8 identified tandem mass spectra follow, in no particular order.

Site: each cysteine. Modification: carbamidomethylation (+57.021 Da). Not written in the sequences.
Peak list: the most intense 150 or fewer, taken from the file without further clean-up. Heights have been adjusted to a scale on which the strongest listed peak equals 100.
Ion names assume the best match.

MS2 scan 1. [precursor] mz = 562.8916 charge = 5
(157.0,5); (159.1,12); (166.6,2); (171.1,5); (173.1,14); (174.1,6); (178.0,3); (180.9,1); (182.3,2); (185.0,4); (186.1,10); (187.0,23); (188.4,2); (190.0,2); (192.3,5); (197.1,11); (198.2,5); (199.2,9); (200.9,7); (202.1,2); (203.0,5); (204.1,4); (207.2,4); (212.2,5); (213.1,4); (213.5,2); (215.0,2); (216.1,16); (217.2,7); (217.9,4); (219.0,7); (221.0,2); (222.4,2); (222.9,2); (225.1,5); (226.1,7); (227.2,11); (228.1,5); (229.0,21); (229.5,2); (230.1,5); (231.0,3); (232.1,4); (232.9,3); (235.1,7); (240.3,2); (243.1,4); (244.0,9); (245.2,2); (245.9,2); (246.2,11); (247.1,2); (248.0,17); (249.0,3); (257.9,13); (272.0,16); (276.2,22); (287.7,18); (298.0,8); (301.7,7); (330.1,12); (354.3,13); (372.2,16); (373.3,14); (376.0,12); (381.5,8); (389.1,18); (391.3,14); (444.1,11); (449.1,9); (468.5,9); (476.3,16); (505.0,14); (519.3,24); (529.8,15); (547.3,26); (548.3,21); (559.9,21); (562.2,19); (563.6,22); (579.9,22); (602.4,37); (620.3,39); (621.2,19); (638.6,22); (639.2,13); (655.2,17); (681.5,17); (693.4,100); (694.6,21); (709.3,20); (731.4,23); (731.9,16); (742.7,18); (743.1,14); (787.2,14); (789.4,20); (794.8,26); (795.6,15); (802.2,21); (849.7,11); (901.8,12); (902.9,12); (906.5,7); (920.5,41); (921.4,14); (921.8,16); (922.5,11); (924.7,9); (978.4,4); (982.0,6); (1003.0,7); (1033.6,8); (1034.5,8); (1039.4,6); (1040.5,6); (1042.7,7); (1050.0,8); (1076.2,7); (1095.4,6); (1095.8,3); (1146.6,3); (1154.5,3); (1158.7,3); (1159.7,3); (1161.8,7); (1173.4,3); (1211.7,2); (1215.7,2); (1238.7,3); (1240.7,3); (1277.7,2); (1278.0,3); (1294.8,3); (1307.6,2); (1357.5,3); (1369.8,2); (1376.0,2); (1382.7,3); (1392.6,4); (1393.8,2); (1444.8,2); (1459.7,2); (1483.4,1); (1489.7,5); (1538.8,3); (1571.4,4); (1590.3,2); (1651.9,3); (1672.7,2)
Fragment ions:
m/z 276.2: y2
m/z 389.1: y3
m/z 476.3: y4
m/z 547.3: y5
m/z 789.4: y7
m/z 920.5: y8
m/z 1033.6: y9
m/z 1161.8: y10
m/z 794.8: y14++
m/z 982.0: y17++
m/z 655.2: y17+++
m/z 1039.4: y18++
m/z 693.4: y18+++
m/z 731.4: y19+++
m/z 1146.6: y20++
m/z 186.1: b2
m/z 372.2: b4
m/z 519.3: b5
m/z 620.3: b6
m/z 1076.2: b19++
m/z 354.3: b4-H2O
m/z 621.2: b6 iso1
m/z 921.4: y8 iso1
Shortlist:
1) KGVSFTIDCSKPVDDKIMEIASLEK | 0.99
Modifications: only the fixed ones
Chemical formula: C122H204N30O41S2
Theoretical neutral mass: 2809.4242 Da
Precursor mass error: -0.9 ppm
Order not shown by the fragments: K1-G2, V3-S4, C9-K11, P12-D15, E24-K25

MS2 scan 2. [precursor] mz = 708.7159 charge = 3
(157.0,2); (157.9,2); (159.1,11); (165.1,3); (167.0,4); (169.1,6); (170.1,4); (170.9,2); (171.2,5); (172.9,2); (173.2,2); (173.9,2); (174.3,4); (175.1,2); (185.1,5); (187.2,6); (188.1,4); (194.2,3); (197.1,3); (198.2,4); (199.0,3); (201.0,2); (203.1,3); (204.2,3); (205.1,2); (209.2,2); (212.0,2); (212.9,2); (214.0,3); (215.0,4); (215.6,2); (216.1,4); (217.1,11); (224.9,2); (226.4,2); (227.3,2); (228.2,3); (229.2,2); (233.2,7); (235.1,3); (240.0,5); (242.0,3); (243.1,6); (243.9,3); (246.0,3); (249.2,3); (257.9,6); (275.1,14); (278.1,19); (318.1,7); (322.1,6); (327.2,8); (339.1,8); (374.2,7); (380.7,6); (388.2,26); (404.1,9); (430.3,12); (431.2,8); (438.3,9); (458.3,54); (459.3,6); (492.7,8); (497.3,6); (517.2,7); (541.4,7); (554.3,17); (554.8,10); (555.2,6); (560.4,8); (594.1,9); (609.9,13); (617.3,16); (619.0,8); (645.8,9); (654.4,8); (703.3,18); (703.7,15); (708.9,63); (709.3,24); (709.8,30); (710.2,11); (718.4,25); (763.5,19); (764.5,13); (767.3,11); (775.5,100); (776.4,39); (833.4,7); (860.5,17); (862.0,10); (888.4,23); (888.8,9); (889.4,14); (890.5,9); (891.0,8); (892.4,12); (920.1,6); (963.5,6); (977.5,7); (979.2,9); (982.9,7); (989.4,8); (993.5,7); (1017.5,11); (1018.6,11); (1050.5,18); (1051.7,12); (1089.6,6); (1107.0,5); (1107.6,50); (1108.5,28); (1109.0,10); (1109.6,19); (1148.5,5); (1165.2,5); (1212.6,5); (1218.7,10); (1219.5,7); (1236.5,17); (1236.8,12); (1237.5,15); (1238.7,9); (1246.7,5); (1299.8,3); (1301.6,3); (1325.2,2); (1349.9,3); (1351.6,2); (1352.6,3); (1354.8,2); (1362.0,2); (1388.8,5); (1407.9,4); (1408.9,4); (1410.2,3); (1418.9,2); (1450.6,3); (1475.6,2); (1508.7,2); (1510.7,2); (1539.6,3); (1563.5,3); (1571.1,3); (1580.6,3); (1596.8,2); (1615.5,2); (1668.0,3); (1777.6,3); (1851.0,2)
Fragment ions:
m/z 275.1: y2
m/z 404.1: y3
m/z 763.5: y6
m/z 892.4: y7
m/z 993.5: y8
m/z 497.3: y8++
m/z 1050.5: y9
m/z 1107.6: y10
m/z 554.3: y10++
m/z 1236.5: y11
m/z 619.0: y11++
m/z 703.7: y13++
m/z 594.1: y16+++
m/z 458.3: b4
m/z 278.1: b5++
m/z 718.4: b6
m/z 775.5: b7
m/z 388.2: b7++
m/z 888.4: b8
m/z 1017.5: b9
m/z 1508.7: b14
m/z 989.4: b18++
m/z 1089.6: y10-H2O
m/z 609.9: y11-H2O++
m/z 1388.8: y13-H2O
m/z 327.2: b3-H2O
m/z 430.3: a4
m/z 860.5: a8
m/z 617.3: b12++ or y17-H2O+++
m/z 459.3: b4 iso1
m/z 776.4: b7 iso1
m/z 1051.7: y9 iso1
m/z 1108.5: y10 iso1
Shortlist:
1) RTSIPYGLEGGTEFVLEKK | 0.99
Modifications: none
Chemical formula: C96H154N24O30
Theoretical neutral mass: 2123.1263 Da
Precursor mass error: -0.2 ppm
Order not shown by the fragments: R1-S3, V15-L16

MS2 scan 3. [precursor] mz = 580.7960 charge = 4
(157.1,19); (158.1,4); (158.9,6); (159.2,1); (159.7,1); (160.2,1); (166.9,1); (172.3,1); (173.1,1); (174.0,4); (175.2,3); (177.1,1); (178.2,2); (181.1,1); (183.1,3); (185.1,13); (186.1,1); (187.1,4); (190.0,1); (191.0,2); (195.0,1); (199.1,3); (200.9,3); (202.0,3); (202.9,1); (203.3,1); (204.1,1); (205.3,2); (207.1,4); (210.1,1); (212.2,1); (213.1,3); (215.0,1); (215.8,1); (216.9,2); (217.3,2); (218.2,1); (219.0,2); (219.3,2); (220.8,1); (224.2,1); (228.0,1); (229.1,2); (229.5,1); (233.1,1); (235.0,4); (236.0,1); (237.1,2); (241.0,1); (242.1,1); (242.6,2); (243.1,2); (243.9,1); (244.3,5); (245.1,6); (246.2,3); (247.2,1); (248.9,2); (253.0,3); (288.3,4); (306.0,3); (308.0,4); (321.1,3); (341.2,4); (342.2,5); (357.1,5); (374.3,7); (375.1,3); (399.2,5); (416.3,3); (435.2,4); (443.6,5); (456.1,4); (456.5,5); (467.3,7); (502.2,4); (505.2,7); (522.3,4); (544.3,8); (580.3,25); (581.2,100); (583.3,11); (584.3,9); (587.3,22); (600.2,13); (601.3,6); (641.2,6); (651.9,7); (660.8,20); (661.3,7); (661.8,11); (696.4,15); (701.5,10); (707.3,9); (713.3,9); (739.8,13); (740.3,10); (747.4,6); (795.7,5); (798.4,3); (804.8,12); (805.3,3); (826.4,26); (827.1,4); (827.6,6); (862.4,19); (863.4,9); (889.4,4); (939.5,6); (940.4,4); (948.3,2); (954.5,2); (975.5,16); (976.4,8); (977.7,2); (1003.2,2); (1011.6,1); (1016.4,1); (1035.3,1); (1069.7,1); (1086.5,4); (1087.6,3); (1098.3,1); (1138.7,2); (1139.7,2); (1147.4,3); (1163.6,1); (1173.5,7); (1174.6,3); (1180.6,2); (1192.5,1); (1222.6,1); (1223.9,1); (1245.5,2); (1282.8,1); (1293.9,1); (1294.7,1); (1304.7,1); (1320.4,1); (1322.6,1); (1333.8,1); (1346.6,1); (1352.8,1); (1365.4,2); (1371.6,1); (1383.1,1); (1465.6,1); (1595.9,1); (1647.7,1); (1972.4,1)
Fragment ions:
m/z 341.2: y3
m/z 456.1: y4
m/z 584.3: y5
m/z 826.4: y7
m/z 939.5: y8
m/z 1086.5: y9
m/z 544.3: y9++
m/z 1173.5: y10
m/z 587.3: y10++
m/z 660.8: y11++
m/z 696.4: y12++
m/z 739.8: y13++
m/z 889.4: y16++
m/z 1011.6: y18++
m/z 707.3: y19+++
m/z 202.0: b2
m/z 600.2: b6
m/z 1147.4: b11
m/z 651.9: y11-H2O++
m/z 174.0: a2
m/z 713.3: y6 or b7
m/z 804.8: y14++ or b15++
m/z 601.3: b6 iso1
m/z 940.4: y8 iso1
m/z 1174.6: y10 iso1
Shortlist:
1) NSPPFGLESAFSFILEKDGHK | 0.99
Modifications: none
Chemical formula: C107H158N26O32
Theoretical neutral mass: 2319.1535 Da
Precursor mass error: +0.6 ppm
Order not shown by the fragments: N1-S2, P4-F5, L7-E8, L15-E16, G19-K21

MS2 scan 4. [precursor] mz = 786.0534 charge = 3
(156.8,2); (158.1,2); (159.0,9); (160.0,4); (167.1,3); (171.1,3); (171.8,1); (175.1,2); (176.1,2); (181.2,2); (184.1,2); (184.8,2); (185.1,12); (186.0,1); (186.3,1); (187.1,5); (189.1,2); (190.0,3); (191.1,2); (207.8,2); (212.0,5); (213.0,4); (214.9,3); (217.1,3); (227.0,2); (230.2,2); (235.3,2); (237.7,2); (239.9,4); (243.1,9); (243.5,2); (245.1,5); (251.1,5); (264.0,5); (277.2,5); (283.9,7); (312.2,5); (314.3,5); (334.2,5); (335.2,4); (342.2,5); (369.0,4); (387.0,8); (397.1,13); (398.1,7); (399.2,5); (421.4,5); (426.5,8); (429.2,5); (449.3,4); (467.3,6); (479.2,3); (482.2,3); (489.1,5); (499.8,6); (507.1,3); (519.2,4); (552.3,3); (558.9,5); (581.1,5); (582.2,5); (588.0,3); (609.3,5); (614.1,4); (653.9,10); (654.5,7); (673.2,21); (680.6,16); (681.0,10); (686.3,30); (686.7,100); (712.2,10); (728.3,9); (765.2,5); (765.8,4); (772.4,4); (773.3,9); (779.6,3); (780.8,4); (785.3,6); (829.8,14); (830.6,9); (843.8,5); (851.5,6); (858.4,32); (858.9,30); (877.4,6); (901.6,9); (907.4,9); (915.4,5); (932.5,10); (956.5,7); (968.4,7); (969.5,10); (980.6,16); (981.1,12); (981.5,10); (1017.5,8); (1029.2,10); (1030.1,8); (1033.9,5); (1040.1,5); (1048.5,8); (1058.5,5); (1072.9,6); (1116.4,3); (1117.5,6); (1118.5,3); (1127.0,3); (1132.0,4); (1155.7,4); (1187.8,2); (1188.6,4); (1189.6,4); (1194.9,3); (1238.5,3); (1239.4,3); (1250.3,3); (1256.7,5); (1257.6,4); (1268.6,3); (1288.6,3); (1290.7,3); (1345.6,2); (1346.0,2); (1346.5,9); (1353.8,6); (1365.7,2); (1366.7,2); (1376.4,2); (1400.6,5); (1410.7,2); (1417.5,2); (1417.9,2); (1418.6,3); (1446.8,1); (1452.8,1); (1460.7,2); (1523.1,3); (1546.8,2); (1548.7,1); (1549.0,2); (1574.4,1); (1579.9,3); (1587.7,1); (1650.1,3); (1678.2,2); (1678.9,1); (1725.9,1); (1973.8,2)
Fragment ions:
m/z 969.5: y8
m/z 1288.6: y11
m/z 1345.6: y12
m/z 673.2: y12++
m/z 773.3: y14++
m/z 829.8: y15++
m/z 858.4: y16++
m/z 980.6: y18++
m/z 1029.2: y19++
m/z 686.7: y19+++
m/z 397.1: b4
m/z 185.1: a2
Shortlist:
1) [-17.0265]-QTSPPFGLEAGTAFELKEEGHK | 0.90
Modifications: cyclisation to pyroglutamate on the N-terminus
Chemical formula: C106H158N26O35
Theoretical neutral mass: 2355.1383 Da
Precursor mass error: +0.0 ppm
Order not shown by the fragments: Q1-S3, P5-F6, E9-A10, T12-F14, E15-K22

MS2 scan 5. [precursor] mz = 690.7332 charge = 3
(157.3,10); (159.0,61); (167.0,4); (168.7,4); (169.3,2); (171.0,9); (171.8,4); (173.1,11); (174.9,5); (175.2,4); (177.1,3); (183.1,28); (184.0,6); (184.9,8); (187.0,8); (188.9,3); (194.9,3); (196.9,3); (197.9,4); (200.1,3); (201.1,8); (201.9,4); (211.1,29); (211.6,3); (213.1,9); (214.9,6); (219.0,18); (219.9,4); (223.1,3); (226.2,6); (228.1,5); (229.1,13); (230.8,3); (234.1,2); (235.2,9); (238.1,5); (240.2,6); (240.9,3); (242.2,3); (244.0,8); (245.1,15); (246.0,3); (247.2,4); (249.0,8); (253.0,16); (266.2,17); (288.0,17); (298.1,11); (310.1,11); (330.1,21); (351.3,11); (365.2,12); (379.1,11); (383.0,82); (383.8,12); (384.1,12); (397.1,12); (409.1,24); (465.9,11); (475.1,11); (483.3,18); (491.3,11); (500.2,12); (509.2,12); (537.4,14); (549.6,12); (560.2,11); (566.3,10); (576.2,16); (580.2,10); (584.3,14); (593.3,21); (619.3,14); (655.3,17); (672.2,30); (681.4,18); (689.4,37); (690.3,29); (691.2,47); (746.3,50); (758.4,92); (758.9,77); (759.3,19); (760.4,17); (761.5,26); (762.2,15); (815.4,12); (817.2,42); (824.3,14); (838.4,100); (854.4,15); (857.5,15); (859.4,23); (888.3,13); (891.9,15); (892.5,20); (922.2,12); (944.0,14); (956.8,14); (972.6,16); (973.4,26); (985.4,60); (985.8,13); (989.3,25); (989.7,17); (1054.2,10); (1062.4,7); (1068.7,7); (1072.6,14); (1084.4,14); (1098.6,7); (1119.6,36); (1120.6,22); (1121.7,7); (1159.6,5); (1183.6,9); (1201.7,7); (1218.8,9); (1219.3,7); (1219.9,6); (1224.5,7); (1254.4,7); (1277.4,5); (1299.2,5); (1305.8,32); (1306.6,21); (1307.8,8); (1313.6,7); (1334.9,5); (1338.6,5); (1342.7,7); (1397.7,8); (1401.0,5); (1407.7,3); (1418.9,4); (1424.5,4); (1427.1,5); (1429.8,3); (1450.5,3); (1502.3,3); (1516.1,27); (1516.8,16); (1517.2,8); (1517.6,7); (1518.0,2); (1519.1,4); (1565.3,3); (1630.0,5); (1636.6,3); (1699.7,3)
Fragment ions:
m/z 760.4: y7
m/z 859.4: y8
m/z 972.6: y9
m/z 1119.6: y10
m/z 560.2: y10++
m/z 1218.8: y11
m/z 1305.8: y12
m/z 1418.9: y13
m/z 758.4: y14++
m/z 892.5: y17++
m/z 956.8: y18++
m/z 159.0: b2
m/z 288.0: b3
m/z 1098.6: b11
m/z 244.0: y2-H2O
m/z 245.1: y2-NH3
m/z 1201.7: y11-NH3
m/z 1120.6: y10 iso1
m/z 1306.6: y12 iso1
Shortlist:
1) SAEGPLPISVFLVASVLKDK | 0.99
Modifications: none
Chemical formula: C96H160N22O28
Theoretical neutral mass: 2069.1772 Da
Precursor mass error: +0.3 ppm
Order not shown by the fragments: S1-A2, G4-L6, A14-K20

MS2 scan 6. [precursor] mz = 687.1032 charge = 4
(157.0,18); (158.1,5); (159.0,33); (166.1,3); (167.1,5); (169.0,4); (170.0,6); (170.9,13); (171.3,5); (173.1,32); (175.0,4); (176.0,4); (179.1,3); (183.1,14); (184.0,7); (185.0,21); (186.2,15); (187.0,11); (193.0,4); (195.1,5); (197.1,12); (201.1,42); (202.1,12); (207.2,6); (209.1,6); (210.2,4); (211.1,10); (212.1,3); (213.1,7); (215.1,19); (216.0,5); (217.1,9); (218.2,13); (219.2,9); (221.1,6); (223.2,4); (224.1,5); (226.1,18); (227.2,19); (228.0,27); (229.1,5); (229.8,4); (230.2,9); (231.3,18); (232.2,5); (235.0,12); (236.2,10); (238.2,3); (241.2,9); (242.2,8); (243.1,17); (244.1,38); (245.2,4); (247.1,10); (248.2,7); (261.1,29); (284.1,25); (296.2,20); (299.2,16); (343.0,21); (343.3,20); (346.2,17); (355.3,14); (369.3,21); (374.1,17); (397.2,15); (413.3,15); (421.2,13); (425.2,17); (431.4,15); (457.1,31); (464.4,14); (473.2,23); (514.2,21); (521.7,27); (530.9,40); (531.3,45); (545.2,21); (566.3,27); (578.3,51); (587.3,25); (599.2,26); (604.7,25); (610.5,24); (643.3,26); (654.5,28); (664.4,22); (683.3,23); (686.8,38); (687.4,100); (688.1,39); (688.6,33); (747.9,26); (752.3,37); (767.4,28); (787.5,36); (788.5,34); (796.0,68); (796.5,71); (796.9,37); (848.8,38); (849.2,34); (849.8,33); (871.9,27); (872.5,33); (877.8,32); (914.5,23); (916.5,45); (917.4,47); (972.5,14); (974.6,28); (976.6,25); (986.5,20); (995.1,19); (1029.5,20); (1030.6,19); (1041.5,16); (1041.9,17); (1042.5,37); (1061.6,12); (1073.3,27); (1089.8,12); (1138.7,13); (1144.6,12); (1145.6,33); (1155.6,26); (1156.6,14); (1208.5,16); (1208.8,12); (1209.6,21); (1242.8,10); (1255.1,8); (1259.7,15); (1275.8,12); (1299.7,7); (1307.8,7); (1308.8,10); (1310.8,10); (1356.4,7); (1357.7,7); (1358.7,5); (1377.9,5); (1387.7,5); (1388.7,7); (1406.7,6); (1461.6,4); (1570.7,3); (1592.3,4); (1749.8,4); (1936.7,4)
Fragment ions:
m/z 431.4: y4
m/z 355.3: y6++
m/z 974.6: y9
m/z 1061.6: y10
m/z 1208.5: y11
m/z 604.7: y11++
m/z 1307.8: y12
m/z 654.5: y12++
m/z 747.9: y13++
m/z 796.0: y14++
m/z 917.4: y16++
m/z 1041.9: y18++
m/z 1259.7: y21++
m/z 228.0: b2
m/z 183.1: b3++
m/z 664.4: b5
m/z 457.1: b7++
m/z 1155.6: b9
m/z 578.3: b9++
m/z 413.3: y4-H2O
m/z 211.1: b2-NH3
m/z 531.3: y14+++ or y10++
m/z 159.0: W immonium
m/z 1156.6: b9 iso1
Shortlist:
1) VKHWITFNEPWVFSHAGYDVGKK | 0.99
Modifications: none
Chemical formula: C132H185N33O32
Theoretical neutral mass: 2744.3863 Da
Precursor mass error: -1.0 ppm
Order not shown by the fragments: V1-K2, W4-I5, T6-F7, N8-E9, H15-G17, Y18-D19, V20-K23

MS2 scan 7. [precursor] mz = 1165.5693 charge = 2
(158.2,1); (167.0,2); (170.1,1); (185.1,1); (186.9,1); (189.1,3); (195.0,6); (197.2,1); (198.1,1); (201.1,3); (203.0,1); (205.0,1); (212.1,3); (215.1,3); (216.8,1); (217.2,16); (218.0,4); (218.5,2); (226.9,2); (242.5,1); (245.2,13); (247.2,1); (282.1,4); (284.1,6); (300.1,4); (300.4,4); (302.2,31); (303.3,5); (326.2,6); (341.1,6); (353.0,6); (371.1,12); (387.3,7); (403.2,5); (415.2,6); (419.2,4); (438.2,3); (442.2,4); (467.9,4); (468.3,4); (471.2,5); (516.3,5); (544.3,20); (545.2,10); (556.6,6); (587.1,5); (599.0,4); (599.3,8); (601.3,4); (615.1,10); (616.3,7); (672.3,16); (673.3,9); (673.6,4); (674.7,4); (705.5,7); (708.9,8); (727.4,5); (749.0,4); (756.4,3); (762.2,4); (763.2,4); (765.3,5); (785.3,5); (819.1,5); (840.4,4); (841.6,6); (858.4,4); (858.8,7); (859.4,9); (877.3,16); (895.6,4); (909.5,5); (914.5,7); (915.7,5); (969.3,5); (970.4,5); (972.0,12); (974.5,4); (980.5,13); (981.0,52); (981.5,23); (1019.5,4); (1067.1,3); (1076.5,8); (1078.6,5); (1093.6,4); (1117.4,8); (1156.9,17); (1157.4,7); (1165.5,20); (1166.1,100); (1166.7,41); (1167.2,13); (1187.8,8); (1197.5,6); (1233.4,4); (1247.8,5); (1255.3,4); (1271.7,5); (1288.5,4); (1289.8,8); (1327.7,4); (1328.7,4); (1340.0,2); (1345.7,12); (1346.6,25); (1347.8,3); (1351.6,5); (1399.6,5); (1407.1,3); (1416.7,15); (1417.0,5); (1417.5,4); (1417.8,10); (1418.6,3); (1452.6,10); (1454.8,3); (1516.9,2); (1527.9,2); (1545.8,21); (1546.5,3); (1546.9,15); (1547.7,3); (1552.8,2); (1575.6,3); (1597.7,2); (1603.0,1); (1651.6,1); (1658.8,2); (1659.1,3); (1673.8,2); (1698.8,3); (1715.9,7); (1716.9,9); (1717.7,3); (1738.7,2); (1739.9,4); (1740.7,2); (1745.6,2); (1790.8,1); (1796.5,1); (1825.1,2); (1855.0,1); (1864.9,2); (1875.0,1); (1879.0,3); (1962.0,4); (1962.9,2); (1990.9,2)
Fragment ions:
m/z 284.1: y2
m/z 341.1: y3
m/z 599.3: y5
m/z 727.4: y6
m/z 840.4: y7
m/z 969.3: y8
m/z 1187.8: y10
m/z 1345.7: y12
m/z 1416.7: y13
m/z 708.9: y13++
m/z 1545.8: y14
m/z 1658.8: y15
m/z 1715.9: y16
m/z 858.4: y16++
m/z 980.5: y18++
m/z 300.1: b3
m/z 371.1: b4
m/z 468.3: b5
m/z 615.1: b6
m/z 672.3: b7
m/z 785.3: b8
m/z 914.5: b9
m/z 1327.7: y12-H2O
m/z 1399.6: y13-NH3
m/z 1527.9: y14-H2O
m/z 1698.8: y16-NH3
m/z 195.0: b2-H2O
m/z 282.1: b3-H2O
m/z 353.0: b4-H2O
m/z 1197.5: b13-NH3
m/z 185.1: a2
m/z 1962.0: a19
m/z 1156.9: precursor-H2O++
m/z 673.3: b7 iso1
m/z 1716.9: y16 iso1
Shortlist:
1) [-17.0265]-QTSAPFGLEAGTAFELKEEGHK | 0.99
Modifications: cyclisation to pyroglutamate on the N-terminus
Chemical formula: C104H156N26O35
Theoretical neutral mass: 2329.1226 Da
Precursor mass error: +0.6 ppm
Order not shown by the fragments: Q1-S3, G11-T12, A13-F14, H21-K22

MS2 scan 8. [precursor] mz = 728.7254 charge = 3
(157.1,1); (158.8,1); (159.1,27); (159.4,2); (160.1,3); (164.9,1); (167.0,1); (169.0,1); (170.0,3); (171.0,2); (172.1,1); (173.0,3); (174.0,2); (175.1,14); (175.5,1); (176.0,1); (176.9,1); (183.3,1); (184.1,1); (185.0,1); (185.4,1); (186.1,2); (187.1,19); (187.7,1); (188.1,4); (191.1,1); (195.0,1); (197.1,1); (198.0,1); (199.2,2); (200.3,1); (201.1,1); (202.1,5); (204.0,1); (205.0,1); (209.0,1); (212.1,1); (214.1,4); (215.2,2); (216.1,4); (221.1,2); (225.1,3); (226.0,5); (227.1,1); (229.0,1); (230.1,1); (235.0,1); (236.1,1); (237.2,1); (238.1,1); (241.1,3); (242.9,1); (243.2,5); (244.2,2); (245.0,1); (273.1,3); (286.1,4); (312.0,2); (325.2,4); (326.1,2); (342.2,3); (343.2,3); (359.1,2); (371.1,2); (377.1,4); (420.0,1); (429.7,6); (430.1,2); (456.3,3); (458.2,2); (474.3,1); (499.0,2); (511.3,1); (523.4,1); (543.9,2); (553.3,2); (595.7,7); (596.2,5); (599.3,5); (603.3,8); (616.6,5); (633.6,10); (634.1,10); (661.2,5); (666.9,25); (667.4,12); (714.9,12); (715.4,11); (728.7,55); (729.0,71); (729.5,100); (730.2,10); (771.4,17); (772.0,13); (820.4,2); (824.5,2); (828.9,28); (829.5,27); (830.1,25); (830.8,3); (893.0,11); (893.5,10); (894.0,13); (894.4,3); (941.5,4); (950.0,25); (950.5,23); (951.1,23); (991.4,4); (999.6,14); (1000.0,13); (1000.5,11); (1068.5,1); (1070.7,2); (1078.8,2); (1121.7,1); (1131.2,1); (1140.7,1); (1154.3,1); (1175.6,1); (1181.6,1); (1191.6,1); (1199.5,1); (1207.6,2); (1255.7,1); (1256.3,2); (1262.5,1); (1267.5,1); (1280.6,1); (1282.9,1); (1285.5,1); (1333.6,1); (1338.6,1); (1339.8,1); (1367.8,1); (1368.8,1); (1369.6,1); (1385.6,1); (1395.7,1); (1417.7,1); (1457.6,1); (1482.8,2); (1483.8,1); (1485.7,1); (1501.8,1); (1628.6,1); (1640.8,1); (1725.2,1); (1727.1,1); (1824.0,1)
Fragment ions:
m/z 175.1: y1
m/z 377.1: y3
m/z 603.3: y5
m/z 430.1: y7++
m/z 543.9: y9++
m/z 1199.5: y10
m/z 714.9: y12++
m/z 771.4: y13++
m/z 828.9: y14++
m/z 893.0: y15++
m/z 595.7: y15+++
m/z 950.0: y16++
m/z 634.1: y16+++
m/z 999.6: y17++
m/z 666.9: y17+++
m/z 187.1: b2
m/z 286.1: b3
m/z 599.3: b11++
m/z 157.1: y1-H2O
m/z 273.1: y2-NH3
m/z 511.3: b5-NH3
m/z 159.1: a2
Shortlist:
1) SVVNKDITQLVEVRPESDR | 0.99
Modifications: none
Chemical formula: C92H158N28O33
Theoretical neutral mass: 2183.1546 Da
Precursor mass error: -0.1 ppm
Order not shown by the fragments: S1-V2, T8-Q9, V13-R14, P15-E16, S17-D18

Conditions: The sample was sourced from Arabidopsis thaliana. The protein sample was treated with trypsin for digestion. Acquired on Orbitrap Fusion. The fragment scans are low resolution (about ±0.5 m/z).